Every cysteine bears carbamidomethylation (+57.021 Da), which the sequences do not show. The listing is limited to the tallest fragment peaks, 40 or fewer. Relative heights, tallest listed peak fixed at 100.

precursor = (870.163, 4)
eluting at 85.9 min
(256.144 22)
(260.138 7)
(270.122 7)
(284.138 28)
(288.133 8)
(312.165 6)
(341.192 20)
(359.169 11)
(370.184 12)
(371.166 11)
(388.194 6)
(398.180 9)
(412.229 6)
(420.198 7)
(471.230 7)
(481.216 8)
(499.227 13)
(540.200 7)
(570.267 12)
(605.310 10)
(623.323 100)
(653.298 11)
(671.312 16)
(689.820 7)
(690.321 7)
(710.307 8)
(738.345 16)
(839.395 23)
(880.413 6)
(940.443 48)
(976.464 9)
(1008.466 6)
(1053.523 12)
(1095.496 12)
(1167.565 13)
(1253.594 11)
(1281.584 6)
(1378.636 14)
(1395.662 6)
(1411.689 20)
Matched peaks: 256.14 (int. PW-CO) | 260.14 (int. TW-CO) | 270.12 (int. TW-H2O) | 284.14 (int. PW) | 288.13 (int. TW) | 312.17 (y6++) | 341.19 (y3) | 359.17 (int. WTA) | 398.18 (b4-H2O) | 412.23 (y4) | 420.20 (y8++) | 471.23 (y13+++) | 499.23 (b5-H2O) | 570.27 (b6-H2O) | 623.32 (y6) | 671.31 (b7-H2O) | 738.35 (y7) | 839.40 (y8) | 940.44 (y9) | 976.46 (b20++) | 1053.52 (y10) | 1167.57 (y11) | 1253.59 (y25++) | 1411.69 (y13)
Possible identities:
1. AGTWTATPWSGAGLAVHTGEDPFNITTDPNAHGK: 45%
2. AGTWTATPWSGAGIAVHTGEDPFNITTDPNAHGK: 45%

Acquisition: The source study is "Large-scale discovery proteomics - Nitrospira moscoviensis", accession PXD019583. In terms of species, the sample is from Nitrospira moscoviensis. Experimental condition: run type: fraction series; strain: M-1; genome: NZ_CP011801.1; material: cells; medium: NOB mineral salts medium with nitrite; setting: membrane bioreactor, steady state; extract: soluble protein fraction, high pH reversed-phase fractionated; fraction: high pH fraction 8. Cleaved with trypsin. MS instrument: Q Exactive.